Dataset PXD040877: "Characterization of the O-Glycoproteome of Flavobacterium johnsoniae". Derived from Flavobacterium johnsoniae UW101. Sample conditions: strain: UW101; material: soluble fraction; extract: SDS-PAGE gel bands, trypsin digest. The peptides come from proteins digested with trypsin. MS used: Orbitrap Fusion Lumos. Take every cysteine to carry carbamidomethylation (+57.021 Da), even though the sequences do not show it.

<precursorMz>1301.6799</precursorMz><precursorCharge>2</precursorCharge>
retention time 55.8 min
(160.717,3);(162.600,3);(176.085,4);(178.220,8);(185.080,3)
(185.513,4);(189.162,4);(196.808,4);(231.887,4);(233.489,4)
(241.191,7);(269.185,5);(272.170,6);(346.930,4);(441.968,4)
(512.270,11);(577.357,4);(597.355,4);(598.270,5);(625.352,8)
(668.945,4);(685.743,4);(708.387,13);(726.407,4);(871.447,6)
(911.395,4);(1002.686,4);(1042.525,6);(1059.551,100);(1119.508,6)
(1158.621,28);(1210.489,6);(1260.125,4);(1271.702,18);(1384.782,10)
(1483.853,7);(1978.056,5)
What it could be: {"(ac)-IIGEGLTYDDVLLVPNYSNVLPR": "40%", "something unlisted": "60%"}
Measured neutral mass: 2601.345 Da
Assigned peaks:
(160.717,3) (?);(162.600,3) (?);(176.085,4) (?);(178.220,8) (?);(185.080,3) (?)
(185.513,4) (?);(189.162,4) (?);(196.808,4) (?);(231.887,4) (?);(233.489,4) (?)
(241.191,7) (a2);(269.185,5) (b2);(272.170,6) (y2);(346.930,4) (?);(441.968,4) (?)
(512.270,11) (b5);(577.357,4) (?);(597.355,4) (a6);(598.270,5) (?);(625.352,8) (b6)
(668.945,4) (?);(685.743,4) (?);(708.387,13) (b7-H2O);(726.407,4) (b7);(871.447,6) (b8-H2O)
(911.395,4) (?);(1002.686,4) (?);(1042.525,6) (y9-NH3);(1059.551,100) (y9);(1119.508,6) (b10)
(1158.621,28) (y10);(1210.489,6) (?);(1260.125,4) (?);(1271.702,18) (y11);(1384.782,10) (y12)
(1483.853,7) (y13);(1978.056,5) (?)